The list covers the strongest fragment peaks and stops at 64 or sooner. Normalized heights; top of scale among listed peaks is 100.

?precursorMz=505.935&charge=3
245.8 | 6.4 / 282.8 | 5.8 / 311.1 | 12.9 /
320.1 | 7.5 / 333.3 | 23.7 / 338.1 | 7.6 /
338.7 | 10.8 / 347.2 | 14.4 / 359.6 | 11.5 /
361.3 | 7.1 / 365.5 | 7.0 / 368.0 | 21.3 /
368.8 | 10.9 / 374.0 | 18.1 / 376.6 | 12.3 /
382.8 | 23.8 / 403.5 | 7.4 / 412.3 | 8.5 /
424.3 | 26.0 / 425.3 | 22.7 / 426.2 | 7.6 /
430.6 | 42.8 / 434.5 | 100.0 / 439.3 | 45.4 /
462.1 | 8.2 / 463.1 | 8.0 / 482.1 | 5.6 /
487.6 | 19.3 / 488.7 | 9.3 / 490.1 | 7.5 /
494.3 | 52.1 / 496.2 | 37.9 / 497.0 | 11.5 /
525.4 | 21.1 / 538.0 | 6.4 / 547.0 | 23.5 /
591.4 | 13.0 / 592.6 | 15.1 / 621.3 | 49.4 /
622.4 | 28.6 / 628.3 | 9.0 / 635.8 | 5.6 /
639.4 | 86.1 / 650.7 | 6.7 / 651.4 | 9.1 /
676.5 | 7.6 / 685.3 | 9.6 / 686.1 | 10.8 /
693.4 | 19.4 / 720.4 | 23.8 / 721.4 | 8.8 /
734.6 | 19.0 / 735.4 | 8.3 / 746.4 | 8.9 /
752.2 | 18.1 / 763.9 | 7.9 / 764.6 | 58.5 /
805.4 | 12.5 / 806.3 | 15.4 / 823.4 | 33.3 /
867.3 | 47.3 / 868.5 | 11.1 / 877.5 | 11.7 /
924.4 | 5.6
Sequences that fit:
1. INHNITALNTYNK - very high, 99%
Modified residues: none | Monoisotopic mass: 1514.7841 Da | Share of listed intensity explained: 41% | Bonds covered: 8 of 12 | Neutral mass: 1514.783 Da
Ions assigned: y3 = 424.3; y4 = 525.4; y5 = 639.4; y7 = 823.4; y7 2+ = 412.3; y8 = 924.4; b5 = 592.6; b6 = 693.4; b7 = 764.6; b7 2+ = 382.8; b8 = 877.5; b8 2+ = 439.3; b9 2+ = 496.2; b10 2+ = 547.0; b11 2+ = 628.3; b12 2+ = 685.3; y7-H2O 2+ = 403.5; b10-H2O 2+ = 538.0; b6 2+ or b3-H2O = 347.2; y11 3+ or b8-H2O 2+ = 430.6

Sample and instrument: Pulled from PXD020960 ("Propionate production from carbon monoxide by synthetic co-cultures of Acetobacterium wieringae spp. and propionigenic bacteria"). Species listed for the study: Acetobacterium wieringae and Anaerotignum neopropionicum DSM 3847. Sample details: strain: Acetobacterium wieringae strain JM + Anaerotignum neopropionicum DSM 3847; material: cell pellet; treatment: carbon monoxide with 20 mM acetate; medium: basal medium with 1 mM formate, 0.1 g/L yeast extract, 20 mM acetate, CO/N2/CO2 (50:30:20) headspace; time: day 4; extract: SDS lysate, in-gel trypsin digest; fraction: gel slice 2. The peptides result from digestion with trypsin. The spectra come from LTQ Orbitrap, and fragmentation was by CID. MS2 resolution: low (0.5 m/z tolerance).